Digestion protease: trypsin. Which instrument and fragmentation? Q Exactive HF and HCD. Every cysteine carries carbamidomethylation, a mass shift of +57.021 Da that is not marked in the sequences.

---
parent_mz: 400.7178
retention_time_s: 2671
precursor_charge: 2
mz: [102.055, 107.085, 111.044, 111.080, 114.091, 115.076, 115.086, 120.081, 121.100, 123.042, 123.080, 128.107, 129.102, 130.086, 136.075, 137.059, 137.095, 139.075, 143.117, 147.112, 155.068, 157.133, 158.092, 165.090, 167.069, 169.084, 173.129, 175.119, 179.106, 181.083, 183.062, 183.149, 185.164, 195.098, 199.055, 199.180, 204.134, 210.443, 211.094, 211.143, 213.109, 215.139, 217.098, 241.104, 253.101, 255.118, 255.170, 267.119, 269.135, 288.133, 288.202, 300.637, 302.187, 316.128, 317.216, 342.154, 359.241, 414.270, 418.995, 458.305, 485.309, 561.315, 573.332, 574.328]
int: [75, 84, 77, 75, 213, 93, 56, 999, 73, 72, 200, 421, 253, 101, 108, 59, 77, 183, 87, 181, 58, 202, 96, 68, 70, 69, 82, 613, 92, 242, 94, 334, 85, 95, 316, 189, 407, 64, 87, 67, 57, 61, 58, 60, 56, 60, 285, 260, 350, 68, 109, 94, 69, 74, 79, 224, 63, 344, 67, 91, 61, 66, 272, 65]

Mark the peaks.
147.112 y1 +K, 204.134 y2 +G, 317.216 y3 +I, 414.270 y4 +P, 485.309 y5 +A, 316.128 b3 +(-17.03)-QGF, 129.102 y1-H2O, 130.086 y1-NH3, 288.133 a3, 120.081 imm(F)

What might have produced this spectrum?
(-17.03)-QGFAPIGK - 99%

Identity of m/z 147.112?
The peak at m/z 147.112 comes from y1, that is, the last residue (K), charge 1+.

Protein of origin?
peptidylprolyl isomerase (PTTT1_LOCUS21879, A0A8J9T5A8), residues 83 to 90.